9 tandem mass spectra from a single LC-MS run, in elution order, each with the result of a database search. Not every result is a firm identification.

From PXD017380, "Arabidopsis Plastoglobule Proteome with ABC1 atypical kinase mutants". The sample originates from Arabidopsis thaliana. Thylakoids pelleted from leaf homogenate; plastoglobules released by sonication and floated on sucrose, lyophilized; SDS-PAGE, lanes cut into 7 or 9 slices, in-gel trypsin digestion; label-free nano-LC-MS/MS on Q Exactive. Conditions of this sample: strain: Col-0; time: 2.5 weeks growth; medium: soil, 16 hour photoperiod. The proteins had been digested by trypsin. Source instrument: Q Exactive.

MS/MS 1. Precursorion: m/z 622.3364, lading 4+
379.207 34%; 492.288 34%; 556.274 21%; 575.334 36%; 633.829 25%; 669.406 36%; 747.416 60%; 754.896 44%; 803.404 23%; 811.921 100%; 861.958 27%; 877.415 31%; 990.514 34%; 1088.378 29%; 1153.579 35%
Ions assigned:
- y8, 877.415
- y9, 990.514
- y10, 1153.579
- y11^2+, 633.829
- y14^2+, 754.896
- y15^2+, 811.921
- b3, 379.207
- b4, 492.288
- y15-NH3^2+, 803.404
- b5-H2O, 575.334
- b7-H2O, 747.416
Putative IDs:
1) HQLITATVNGGKLYIC[Carbamidomethyl]KAQAGDK 90%
Modifications: carbamidomethylation on C16 | Chemical formula: C108H180N32O33S | Calculated mass: 2485.3111 Da | Observed mass: 2485.316 Da

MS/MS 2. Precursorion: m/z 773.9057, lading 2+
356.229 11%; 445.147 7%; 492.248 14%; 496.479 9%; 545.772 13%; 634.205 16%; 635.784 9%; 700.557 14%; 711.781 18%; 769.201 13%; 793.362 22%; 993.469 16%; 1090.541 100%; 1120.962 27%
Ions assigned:
- y6, 492.248
- y9, 793.362
- y11, 993.469
- y12, 1090.541
- y12^2+, 545.772
Putative IDs:
1) ILETPSLTAEGSSGGK 90%
Modifications: none | Chemical formula: C65H111N17O26 | Calculated mass: 1545.7886 Da | Observed mass: 1545.797 Da

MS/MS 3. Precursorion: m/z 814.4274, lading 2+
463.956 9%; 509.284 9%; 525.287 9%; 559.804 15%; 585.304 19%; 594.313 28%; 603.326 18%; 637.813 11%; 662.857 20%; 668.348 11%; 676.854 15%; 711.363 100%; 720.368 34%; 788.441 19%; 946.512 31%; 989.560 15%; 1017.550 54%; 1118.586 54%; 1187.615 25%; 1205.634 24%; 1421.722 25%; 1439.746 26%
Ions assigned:
- b7, 788.441
- b9, 946.512
- b10, 1017.550
- b10^2+, 509.284
- b11, 1118.586
- b11^2+, 559.804
- b12, 1205.634
- b12^2+, 603.326
- b13^2+, 676.854
- b14, 1439.746
- b14^2+, 720.368
- b12-H2O, 1187.615
- b12-H2O^2+, 594.313
- b13-NH3^2+, 668.348
- b14-H2O, 1421.722
- b14-H2O^2+, 711.363
- a10, 989.560
Putative IDs:
1) GARKFVESAATSFSVA 90%
Modifications: none | Chemical formula: C72H114N20O23 | Calculated mass: 1626.8366 Da | Observed mass: 1626.840 Da

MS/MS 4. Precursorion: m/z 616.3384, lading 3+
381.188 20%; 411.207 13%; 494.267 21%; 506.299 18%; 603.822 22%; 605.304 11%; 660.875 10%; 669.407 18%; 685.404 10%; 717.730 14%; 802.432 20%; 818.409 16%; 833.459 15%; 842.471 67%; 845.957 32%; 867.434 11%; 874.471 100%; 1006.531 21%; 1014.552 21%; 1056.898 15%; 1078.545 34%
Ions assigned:
- y3, 381.188
- y4, 494.267
- y10, 1078.545
- y11^2+, 603.822
- y15^2+, 802.432
- y16^2+, 845.957
- y17^2+, 874.471
- y10-CH4SO, 1014.552
- y17-CH4SO^2+, 842.471
Putative IDs:
1) VGSGQVIKGLDEGILSM[Oxidation]K 90%
Modifications: oxidation on M17 | Chemical formula: C79H139N21O27S | Calculated mass: 1845.9870 Da | Observed mass: 1845.993 Da

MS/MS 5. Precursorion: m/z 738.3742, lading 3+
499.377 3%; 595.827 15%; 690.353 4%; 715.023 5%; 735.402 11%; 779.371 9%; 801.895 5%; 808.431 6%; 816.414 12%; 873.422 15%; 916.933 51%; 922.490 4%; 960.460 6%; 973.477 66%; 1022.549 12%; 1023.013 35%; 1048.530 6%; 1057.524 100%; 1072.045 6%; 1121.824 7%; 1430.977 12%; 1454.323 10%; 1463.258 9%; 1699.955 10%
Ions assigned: none
Putative IDs: none found
Observed mass: 2212.101 Da

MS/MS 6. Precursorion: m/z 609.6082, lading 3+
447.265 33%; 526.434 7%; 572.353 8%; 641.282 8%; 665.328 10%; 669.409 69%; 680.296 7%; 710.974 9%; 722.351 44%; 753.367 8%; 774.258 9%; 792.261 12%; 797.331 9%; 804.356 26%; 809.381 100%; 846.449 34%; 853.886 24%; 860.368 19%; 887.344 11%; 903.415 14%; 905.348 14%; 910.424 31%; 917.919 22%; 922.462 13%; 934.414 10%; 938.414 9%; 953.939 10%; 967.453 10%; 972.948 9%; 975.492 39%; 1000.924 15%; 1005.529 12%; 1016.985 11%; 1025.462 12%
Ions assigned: none
Putative IDs: no peptide assigned
Observed mass: 1825.803 Da

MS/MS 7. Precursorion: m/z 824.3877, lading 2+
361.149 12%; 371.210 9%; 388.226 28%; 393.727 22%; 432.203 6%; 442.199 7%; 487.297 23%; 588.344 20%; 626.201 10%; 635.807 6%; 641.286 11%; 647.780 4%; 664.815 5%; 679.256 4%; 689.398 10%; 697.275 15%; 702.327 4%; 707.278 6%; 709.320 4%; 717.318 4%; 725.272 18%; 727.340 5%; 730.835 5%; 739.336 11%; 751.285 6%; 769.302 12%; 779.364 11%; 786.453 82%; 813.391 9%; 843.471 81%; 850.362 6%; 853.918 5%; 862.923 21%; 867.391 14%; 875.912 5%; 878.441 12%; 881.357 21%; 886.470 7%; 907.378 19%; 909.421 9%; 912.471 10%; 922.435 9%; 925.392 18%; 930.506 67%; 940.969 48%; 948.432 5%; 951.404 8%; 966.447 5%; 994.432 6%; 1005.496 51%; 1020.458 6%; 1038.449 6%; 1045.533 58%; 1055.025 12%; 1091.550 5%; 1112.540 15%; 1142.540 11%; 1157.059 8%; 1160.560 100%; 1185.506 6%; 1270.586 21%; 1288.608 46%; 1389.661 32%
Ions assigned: none
Putative IDs: none found
Observed mass: 1646.761 Da

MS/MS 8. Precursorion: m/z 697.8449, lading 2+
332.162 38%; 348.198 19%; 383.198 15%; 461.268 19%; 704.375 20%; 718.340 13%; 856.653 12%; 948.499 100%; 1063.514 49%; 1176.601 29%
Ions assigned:
- y4, 461.268
- y6, 704.375
- y8, 948.499
- y9, 1063.514
- y10, 1176.601
- b3, 332.162
Putative IDs:
1) M[Oxidation]AIDPFGWLSNK 90%
Modifications: oxidation on M1 | Chemical formula: C64H95N15O18S | Calculated mass: 1393.6700 Da | Organism: Arabidopsis thaliana | Observed mass: 1393.675 Da

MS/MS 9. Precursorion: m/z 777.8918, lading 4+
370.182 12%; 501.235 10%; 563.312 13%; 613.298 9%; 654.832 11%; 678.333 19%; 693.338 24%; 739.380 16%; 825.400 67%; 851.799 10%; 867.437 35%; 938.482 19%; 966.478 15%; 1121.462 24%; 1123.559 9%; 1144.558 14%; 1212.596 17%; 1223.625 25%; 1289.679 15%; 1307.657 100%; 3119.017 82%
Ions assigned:
- y5, 563.312
- y6, 678.333
- y7, 825.400
- y8, 938.482
- y10, 1123.559
- y12, 1307.657
- b8, 739.380
- b9, 867.437
Putative IDs:
1) GPSPPVGFQVAANYVAM[Oxidation]VPSGQIFDSSLEK 90%
Modifications: oxidation on M17 | Chemical formula: C140H214N34O44S | Calculated mass: 3107.5274 Da | Observed mass: 3107.538 Da